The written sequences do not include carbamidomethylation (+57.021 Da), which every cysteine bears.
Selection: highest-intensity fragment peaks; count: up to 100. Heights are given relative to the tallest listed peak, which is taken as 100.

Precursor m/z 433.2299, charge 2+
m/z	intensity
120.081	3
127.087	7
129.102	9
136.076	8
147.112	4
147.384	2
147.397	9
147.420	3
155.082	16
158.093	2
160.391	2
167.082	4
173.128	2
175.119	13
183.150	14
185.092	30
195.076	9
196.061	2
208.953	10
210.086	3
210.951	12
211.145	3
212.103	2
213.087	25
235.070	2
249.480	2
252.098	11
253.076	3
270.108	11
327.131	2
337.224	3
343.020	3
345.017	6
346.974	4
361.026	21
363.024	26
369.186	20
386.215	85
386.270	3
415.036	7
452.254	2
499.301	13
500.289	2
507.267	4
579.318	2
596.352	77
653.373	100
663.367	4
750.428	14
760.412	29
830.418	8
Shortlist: {"DPGPIPNR": "almost certain"}
Elemental formula: C37H60N12O12
Matched intensity: 68%
Bond coverage: 6 of 7
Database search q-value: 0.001
Precursor neutral mass: 864.445 Da
Ion assignments: 127.087 (internal-PG-CO), 155.082 (internal-PG), 158.093 (y1-NH3), 175.119 (y1), 183.150 (internal-PI-CO), 185.092 (a2), 195.076 (b2-H2O), 211.145 (internal-PI), 212.103 (internal-PN), 213.087 (b2), 252.098 (b3-H2O), 270.108 (b3), 369.186 (y3-NH3), 386.215 (y3), 499.301 (y4), 596.352 (y5), 653.373 (y6), 750.428 (y7)

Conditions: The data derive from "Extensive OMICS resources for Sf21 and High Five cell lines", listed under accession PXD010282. Organisms in this study: Spodoptera frugiperda and Trichoplusia ni. Conditions of this sample: strain: High Five; material: cells; extract: tryptic peptides, high pH reversed-phase prefractionated; method: MaxQuant Andromeda peak list, HCD FTMS. The proteins were cleaved with trypsin. Note that fragments of known charge are reported as if singly charged.